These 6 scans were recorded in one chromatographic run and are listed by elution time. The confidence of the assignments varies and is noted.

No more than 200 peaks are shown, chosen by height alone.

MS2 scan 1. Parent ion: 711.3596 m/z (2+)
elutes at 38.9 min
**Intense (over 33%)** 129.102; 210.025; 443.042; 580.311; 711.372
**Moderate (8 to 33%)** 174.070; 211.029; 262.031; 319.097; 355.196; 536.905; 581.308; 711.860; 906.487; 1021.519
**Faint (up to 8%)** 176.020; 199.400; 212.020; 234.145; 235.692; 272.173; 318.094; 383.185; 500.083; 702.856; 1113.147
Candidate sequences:
1. EGTIDGKTVTGEKS, probability 0.60
Peak identities:
234.145	y(2)
702.856	parent-NH3++
906.487	y(9)
1021.519	y(10)

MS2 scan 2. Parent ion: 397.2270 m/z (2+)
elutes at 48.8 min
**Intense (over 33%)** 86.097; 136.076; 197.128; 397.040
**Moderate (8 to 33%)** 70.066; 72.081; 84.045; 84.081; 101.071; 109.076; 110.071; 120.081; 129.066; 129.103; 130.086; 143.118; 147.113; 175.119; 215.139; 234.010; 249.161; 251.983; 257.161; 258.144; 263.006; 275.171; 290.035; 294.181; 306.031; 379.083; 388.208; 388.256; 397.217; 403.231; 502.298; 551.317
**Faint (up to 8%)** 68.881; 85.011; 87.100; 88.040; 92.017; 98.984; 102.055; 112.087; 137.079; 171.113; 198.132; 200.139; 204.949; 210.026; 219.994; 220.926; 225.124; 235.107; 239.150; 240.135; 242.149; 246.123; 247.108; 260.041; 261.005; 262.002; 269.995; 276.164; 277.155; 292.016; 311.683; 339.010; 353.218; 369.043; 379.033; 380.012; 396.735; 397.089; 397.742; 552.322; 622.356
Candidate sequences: not identified

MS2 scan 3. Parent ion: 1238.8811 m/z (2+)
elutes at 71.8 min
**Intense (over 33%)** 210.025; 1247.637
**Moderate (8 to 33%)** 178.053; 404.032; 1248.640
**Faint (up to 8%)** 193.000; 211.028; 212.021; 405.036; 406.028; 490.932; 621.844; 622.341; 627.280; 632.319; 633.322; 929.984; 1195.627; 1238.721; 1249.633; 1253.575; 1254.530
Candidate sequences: none found

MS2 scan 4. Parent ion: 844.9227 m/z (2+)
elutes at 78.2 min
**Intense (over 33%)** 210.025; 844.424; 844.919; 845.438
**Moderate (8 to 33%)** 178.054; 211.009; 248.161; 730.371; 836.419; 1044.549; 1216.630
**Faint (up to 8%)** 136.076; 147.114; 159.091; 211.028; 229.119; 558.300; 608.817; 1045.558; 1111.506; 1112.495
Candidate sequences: no reliable match

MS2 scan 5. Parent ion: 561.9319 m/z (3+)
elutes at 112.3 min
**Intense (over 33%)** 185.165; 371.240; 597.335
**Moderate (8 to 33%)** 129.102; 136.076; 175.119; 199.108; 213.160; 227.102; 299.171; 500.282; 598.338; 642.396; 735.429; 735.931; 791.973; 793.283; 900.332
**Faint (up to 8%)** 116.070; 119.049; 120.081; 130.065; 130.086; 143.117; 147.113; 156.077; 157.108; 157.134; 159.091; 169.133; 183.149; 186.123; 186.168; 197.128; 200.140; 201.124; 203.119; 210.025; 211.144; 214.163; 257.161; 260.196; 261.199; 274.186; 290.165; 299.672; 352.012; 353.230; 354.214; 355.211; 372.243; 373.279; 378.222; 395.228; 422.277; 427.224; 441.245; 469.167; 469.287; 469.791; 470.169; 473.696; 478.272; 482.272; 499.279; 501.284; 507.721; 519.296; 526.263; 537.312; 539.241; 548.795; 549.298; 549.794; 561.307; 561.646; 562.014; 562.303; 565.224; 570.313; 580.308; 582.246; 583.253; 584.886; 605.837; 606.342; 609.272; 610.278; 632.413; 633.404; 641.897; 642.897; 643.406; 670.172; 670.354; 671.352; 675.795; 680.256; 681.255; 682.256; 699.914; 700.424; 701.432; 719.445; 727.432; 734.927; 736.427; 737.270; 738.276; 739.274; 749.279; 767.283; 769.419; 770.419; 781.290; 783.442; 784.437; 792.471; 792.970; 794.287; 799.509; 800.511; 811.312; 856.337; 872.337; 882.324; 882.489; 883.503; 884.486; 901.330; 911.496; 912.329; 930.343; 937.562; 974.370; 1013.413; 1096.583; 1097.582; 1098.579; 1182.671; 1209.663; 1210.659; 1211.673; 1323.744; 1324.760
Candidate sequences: no peptide assigned

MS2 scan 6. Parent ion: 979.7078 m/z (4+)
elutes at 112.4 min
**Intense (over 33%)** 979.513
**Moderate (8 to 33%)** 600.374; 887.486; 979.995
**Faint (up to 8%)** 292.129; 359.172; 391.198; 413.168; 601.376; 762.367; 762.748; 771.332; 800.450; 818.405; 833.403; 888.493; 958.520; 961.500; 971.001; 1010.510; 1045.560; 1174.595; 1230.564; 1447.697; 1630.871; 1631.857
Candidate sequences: unidentified
Seems to contain ions of: YQVEALNPEGEPFNPEQHQAMAMQESASAEPGSVLK/4 at m/z 979.21, with b(2) 292.129, b(3) 391.198, y(6) 600.374, y(8) 800.450, b(7) 818.405, y(9) 887.486, y(10) 958.520, y(12) 1174.595, b(11) 1230.564

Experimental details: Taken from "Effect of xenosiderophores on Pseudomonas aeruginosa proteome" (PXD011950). The sample was prepared from Pseudomonas aeruginosa PAO1. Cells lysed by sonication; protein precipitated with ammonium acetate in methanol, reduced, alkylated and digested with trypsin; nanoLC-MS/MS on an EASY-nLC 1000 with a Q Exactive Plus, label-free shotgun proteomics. Experimental condition: strain: PAO1; material: cell lysate; medium: iron-starvation medium. Peptides were produced with trypsin as the protease.